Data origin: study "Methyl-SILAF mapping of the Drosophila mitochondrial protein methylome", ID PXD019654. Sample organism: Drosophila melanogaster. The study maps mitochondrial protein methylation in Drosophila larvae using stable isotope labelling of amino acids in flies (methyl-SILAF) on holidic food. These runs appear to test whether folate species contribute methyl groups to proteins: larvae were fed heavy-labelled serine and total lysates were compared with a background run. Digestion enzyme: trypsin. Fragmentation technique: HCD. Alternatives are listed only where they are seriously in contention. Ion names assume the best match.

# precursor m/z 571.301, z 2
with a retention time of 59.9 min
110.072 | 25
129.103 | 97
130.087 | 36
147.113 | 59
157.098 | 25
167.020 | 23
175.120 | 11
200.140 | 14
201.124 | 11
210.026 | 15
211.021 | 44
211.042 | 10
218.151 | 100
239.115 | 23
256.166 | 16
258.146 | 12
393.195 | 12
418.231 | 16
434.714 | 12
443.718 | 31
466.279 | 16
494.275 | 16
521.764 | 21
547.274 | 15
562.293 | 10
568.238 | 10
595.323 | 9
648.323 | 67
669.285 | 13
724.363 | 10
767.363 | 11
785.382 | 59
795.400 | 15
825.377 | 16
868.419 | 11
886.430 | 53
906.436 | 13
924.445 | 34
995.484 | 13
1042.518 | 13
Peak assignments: 218.151 y2, 129.103 a2, 648.323 y6, 147.113 y1, 785.382 y7, 886.430 y8, 130.087 y1-NH3, 924.445 b9, 443.718 y8^2, 157.098 b2, 110.072 imm. H, 239.115 internal TH, 521.764 y10^2, 256.166 b3, 418.231 y4, 494.275 b5, 466.279 a5, 795.400 b8, 547.274 y5, 200.140 y2-H2O, 1042.518 y10, 995.484 b10, 906.436 b9-H2O, 393.195 y7^2, 434.714 y8-H2O^2, 258.146 internal GVT, 868.419 y8-H2O, 201.124 y2-NH3, 562.293 p-H2O^2, 724.363 b7, 595.323 b6
Hits:
#1 VGVTHTEAEAK: 99%
Formula: C48H80N14O18
Calculated mass: 1140.5775 Da
Intensity explained: 85%
Organism: Drosophila melanogaster
Specificity: one end was not made by the enzyme